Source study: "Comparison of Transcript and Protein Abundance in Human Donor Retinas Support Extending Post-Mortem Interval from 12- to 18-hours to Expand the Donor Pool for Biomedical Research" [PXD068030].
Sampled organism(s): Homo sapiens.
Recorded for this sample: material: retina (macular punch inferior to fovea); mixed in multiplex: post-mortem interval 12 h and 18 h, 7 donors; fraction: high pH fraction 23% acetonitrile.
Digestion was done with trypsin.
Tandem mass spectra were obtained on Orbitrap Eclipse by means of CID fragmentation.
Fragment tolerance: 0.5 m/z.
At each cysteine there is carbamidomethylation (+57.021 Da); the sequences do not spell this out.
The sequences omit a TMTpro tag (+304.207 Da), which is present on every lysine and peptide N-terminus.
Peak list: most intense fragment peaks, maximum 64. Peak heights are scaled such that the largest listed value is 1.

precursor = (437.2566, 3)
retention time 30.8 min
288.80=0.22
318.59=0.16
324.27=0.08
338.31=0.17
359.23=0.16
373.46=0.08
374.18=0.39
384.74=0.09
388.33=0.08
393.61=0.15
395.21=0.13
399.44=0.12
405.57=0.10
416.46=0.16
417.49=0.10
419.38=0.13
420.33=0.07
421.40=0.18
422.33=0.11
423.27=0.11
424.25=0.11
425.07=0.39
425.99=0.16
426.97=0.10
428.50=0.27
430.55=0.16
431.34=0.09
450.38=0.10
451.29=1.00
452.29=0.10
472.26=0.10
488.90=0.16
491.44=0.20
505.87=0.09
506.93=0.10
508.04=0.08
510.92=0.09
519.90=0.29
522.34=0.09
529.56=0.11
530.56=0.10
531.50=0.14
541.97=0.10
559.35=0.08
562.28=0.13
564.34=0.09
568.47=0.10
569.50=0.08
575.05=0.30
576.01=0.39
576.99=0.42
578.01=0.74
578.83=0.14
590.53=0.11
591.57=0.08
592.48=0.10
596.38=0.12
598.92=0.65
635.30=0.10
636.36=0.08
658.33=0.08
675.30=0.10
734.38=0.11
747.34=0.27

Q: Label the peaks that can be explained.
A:
y3 +SPR: 359.23
y4 +L: 472.26
y5 +Y: 635.30
y6 +V: 734.38
y7++ +D: 425.07
b3 +RDV: 675.30
b6++ +YLS: 519.90
b7++ +P: 568.47
b3-NH3: 658.33

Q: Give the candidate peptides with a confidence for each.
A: RDVYLSPR
ID confidence: firm, 99%

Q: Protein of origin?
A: RNA-binding motif protein, X chromosome (RBMX, P38159), residues 203 to 210 (other genes whose proteins hold it: 1).

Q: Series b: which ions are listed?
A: b3, b6 and b7.